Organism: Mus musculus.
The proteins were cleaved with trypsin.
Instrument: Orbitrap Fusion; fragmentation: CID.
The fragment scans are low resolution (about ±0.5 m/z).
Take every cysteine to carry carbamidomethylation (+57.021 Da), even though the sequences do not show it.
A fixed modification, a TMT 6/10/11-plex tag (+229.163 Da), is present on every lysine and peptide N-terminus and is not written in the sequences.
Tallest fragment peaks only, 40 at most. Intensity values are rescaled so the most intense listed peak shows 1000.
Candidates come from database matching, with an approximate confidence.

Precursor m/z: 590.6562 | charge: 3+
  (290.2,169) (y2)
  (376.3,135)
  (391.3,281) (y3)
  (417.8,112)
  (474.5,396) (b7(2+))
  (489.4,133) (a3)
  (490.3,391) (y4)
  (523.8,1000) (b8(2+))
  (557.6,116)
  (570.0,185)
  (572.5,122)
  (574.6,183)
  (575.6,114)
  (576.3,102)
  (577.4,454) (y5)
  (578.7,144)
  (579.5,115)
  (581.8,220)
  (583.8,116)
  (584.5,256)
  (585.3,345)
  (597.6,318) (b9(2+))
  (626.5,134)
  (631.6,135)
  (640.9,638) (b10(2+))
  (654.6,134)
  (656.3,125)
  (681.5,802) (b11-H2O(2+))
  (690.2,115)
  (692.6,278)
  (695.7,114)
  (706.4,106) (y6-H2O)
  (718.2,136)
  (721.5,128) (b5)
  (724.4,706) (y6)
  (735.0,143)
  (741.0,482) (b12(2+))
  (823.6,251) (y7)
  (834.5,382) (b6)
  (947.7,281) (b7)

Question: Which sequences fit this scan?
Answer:
* TGEGFLLVFSVTDR 99%

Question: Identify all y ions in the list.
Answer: y2, y3, y4, y5, y6 and y7.

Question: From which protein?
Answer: Ras-related protein R-Ras2 (Rras2, P62071), residues 85 to 98.

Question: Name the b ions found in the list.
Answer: b5, b6, b7, b8, b9, b10 and b12.